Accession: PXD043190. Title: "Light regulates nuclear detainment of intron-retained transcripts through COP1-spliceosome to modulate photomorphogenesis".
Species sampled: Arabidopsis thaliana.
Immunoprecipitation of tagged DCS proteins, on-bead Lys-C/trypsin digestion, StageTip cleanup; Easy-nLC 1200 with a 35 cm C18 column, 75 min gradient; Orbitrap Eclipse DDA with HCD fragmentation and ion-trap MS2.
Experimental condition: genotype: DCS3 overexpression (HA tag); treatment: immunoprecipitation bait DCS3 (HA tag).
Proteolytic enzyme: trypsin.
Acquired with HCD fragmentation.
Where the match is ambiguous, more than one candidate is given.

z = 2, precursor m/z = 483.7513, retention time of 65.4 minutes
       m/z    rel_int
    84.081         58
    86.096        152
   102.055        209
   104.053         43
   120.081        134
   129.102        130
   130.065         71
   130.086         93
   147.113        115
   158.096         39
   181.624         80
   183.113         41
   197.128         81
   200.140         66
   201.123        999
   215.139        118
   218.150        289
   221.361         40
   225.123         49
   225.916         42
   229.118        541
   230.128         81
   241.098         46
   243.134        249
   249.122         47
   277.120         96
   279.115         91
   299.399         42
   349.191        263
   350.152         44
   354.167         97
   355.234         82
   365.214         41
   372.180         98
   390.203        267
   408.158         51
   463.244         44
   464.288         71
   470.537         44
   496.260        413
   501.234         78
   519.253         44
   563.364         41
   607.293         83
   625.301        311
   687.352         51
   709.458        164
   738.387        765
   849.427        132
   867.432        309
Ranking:
1. VELEFMAK [0.99]
Mods: none
Molecular formula: C44H71N9O13S
Mass error: -1.2 ppm
Matched intensity: 82%
Precursor neutral mass: 965.488 Da
Fragment annotation: 147.113 is y1, 218.150 is y2, 349.191 is y3, 496.260 is y4, 625.301 is y5, 738.387 is y6, 867.432 is y7, 229.118 is b2, 129.102 is y1-H2O, 130.086 is y1-NH3, 200.140 is y2-H2O, 607.293 is y5-H2O, 201.123 is a2, 215.139 is internal EL-CO, 225.123 is internal EL-H2O, 243.134 is internal EL, 249.122 is internal EF-CO, 277.120 is internal EF, 279.115 is internal FM, 350.152 is internal FMA, 354.167 is internal ELE-H2O, 372.180 is internal ELE, 390.203 is internal LEF, 408.158 is internal EFM, 84.081 is immonium K-NH3, 86.096 is immonium L/I, 102.055 is immonium E, 104.053 is immonium M, 120.081 is immonium F